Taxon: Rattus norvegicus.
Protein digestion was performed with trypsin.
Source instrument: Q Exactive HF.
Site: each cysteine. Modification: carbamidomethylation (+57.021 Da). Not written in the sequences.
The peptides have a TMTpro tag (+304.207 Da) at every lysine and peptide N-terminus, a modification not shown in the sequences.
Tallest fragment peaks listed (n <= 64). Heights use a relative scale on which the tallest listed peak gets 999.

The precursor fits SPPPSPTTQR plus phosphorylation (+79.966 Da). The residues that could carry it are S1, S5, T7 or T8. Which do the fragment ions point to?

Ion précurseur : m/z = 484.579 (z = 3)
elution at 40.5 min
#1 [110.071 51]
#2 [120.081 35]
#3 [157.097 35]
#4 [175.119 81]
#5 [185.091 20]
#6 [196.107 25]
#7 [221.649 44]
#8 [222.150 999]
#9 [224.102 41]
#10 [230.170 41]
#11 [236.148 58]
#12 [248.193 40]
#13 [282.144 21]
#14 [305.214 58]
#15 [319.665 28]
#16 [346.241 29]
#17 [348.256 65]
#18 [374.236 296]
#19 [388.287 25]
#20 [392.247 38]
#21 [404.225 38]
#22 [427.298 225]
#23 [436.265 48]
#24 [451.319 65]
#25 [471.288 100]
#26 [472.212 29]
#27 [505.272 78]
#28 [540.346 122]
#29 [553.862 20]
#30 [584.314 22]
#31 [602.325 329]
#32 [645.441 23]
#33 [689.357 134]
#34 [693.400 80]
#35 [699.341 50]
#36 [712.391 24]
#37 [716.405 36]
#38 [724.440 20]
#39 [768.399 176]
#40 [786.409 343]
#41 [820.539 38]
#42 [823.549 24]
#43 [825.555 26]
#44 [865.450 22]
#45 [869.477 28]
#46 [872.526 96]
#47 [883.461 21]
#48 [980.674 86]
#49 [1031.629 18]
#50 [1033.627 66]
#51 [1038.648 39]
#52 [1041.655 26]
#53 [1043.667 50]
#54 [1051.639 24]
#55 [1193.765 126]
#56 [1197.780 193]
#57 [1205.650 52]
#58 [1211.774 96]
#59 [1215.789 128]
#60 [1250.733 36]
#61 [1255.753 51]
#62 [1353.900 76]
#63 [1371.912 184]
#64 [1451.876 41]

b1 at 472.212, y6 at 689.357 and y7 at 786.409 can be explained by S1 but not by S5. There is a fit between y5 at 602.325, y6 at 689.357 and y7 at 786.409 and S1, and none between y5 at 602.325, y6 at 689.357 and y7 at 786.409 and T7. Fits S1, not T8: y5 at 602.325, y6 at 689.357 and y7 at 786.409. The modified residue is S1: S(+79.97)PPPSPTTQR.

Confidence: 0.99
Assigned peaks:
| m/z | ion |
|---|---|
| 175.119 | y1 |
| 282.144 | int(PPS) |
| 305.214 | whole tag |
| 404.225 | y3 |
| 471.288 | b2-H3PO4 |
| 472.212 | b1 |
| 505.272 | y4 |
| 584.314 | y5-H2O |
| 602.325 | y5 |
| 689.357 | y6 |
| 768.399 | y7-H2O |
| 786.409 | y7 |
| 865.450 | y8-H2O |
| 883.461 | y8 |